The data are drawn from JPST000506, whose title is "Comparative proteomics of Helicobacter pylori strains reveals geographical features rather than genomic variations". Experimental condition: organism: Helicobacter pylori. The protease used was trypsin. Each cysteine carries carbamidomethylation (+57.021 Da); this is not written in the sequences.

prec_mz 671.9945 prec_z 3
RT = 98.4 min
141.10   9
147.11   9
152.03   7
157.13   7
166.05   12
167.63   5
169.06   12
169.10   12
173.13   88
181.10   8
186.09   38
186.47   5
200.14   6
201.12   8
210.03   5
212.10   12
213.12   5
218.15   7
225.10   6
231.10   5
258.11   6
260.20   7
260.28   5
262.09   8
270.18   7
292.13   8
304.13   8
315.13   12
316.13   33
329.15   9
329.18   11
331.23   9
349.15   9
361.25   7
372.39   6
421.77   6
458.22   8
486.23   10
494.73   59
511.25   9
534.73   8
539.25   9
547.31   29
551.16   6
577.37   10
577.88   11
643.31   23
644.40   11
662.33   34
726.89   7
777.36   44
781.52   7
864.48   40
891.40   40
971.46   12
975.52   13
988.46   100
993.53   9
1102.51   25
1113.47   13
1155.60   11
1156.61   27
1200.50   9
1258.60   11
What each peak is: 147.11 -> y1, 260.20 -> y2, 361.25 -> y3, 547.31 -> y5, 662.33 -> y6, 777.36 -> y7, 891.40 -> y8, 988.46 -> y9, 494.73 -> y9++, 1102.51 -> y10, 1258.60 -> y12, 201.12 -> b2, 329.18 -> b3, 458.22 -> b4, 643.31 -> b6, 486.23 -> y9-NH3++, 511.25 -> b5-H2O, 173.13 -> a2, 186.09 -> int(AN), 212.10 -> int(NP), 231.10 -> int(ET), 258.11 -> int(QE), 270.18 -> int(IGV), 315.13 -> int(EAN), 329.15 -> int(QEA)
Best match: SIQEANIGVNPNN(deam)DGETIK
Assignment confidence: medium, 80%
Alternative assignments: SIQEANIGVNPN(deam)NDGETIK (very low, 20%)
These differ only in where the modification sits.
Neutral mass: 2012.962 Da